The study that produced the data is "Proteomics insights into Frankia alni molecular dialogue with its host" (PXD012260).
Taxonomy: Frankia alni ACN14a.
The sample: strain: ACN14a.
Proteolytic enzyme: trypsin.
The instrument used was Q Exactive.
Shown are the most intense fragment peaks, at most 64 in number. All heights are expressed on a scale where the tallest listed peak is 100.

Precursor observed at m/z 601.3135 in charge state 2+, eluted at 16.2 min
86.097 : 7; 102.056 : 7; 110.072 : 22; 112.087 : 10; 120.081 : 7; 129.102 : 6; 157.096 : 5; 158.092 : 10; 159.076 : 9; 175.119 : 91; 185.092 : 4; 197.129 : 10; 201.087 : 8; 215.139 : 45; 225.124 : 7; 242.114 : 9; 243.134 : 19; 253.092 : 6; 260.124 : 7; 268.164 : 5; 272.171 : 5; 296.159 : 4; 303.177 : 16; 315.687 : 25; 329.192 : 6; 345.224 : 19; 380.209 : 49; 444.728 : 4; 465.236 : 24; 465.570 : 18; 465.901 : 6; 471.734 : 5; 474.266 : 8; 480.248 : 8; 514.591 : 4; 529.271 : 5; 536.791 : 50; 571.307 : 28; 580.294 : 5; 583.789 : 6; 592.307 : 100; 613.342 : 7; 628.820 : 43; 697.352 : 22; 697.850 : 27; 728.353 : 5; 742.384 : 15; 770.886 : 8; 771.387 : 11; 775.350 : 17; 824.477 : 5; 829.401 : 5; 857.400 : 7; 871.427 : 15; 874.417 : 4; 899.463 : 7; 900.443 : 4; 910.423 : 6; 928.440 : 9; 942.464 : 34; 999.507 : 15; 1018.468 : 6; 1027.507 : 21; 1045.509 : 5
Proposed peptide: ELAEEREAVR
Match confidence: very high, 99%
PTMs: none
Elemental formula: C49H84N16O19
Mass error: +2.1 ppm
From protein: Malate dehydrogenase (mdh, Q0RE66)
Position in protein: 315-324
Organism: Frankia alni
Measured neutral mass: 1200.612 Da
Order not fixed by the main ion series: none
Annotation: {"86.097": "imm L/I", "102.056": "a1", "112.087": "imm R-NH3", "158.092": "y1-NH3", "175.119": "y1", "201.087": "int AE", "215.139": "a2", "225.124": "b2-H2O", "243.134": "b2", "296.159": "b3-H2O", "315.687": "y5(2+)", "345.224": "y3", "380.209": "y6(2+)", "444.728": "y7(2+)", "471.734": "y8-NH3(2+)", "474.266": "y4", "480.248": "y8(2+)", "536.791": "y9(2+)", "592.307": "prec-H2O(2+)", "613.342": "y5-NH3", "728.353": "b6", "742.384": "y6-NH3", "829.401": "a7", "857.400": "b7", "871.427": "y7-NH3", "900.443": "a8", "910.423": "b8-H2O", "928.440": "b8", "942.464": "y8-NH3", "999.507": "a9", "1027.507": "b9"}